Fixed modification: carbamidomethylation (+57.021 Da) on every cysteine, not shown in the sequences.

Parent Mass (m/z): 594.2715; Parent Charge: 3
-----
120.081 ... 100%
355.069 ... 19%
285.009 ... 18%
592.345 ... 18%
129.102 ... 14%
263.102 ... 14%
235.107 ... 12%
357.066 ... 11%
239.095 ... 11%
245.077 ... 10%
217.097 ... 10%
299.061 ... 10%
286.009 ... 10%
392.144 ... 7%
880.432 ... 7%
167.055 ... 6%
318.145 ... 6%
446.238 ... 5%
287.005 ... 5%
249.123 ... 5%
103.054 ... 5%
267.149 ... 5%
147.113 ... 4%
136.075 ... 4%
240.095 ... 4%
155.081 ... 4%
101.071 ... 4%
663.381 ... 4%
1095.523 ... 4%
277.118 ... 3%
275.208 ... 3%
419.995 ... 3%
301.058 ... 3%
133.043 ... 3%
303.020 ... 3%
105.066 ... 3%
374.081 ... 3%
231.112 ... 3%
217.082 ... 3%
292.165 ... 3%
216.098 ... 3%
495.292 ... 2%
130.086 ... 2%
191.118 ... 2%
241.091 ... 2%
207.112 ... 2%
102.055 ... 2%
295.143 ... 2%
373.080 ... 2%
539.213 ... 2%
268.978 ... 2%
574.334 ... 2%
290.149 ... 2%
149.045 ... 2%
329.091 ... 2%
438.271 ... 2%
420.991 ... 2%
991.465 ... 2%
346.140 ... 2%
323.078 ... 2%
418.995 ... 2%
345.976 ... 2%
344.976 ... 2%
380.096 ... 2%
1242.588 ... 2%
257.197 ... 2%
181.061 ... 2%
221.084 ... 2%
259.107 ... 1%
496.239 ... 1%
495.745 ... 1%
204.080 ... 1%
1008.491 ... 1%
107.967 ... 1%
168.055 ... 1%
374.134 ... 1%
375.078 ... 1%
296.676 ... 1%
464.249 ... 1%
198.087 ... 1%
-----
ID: FDEFFSQGCAPGYKK [very strong]
PTMs: only the fixed ones; Molecular formula: C82H113N19O24S; Calculated monoisotopic mass: 1779.7927 Da; Precursor error: +0.0 ppm; Measured neutral mass: 1779.793 Da; Residues whose order the peaks leave open: F1-D2, G8-C9
Fragment annotation:
y1 +K	147.113
y2 +K	275.208
y3 +Y	438.271
y4 +G	495.292
y5 +P	592.345
y5++	296.676
y6 +A	663.381
y8 +GC	880.432
y9 +Q	1008.491
y10 +S	1095.523
y11 +F	1242.588
b2 +FD	263.102
b3 +E	392.144
b4 +F	539.213
y1-H2O	129.102
y1-NH3	130.086
y2-H2O	257.197
y9-NH3	991.465
y9-NH3++	496.239
b3-H2O	374.134
a2	235.107
PG internal	155.081
SQ-H2O internal	198.087
SQ internal	216.098
DE-CO internal	217.082
DE internal	245.077
EF-CO internal	249.123
EF-H2O internal	259.107
FF-CO internal	267.149
EF internal	277.118
YK internal	292.165
FF internal	295.143
PGY internal	318.145
PGYK internal	446.238
imm(Q)	101.071
imm(E)	102.055
imm(F)	120.081
imm(C(cam))	133.043
imm(Y)	136.075

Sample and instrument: Sample origin: Rattus norvegicus. Sample conditions: method: nanoLC-MS/MS, data-dependent acquisition, label-free. Proteins were proteolysed with trypsin.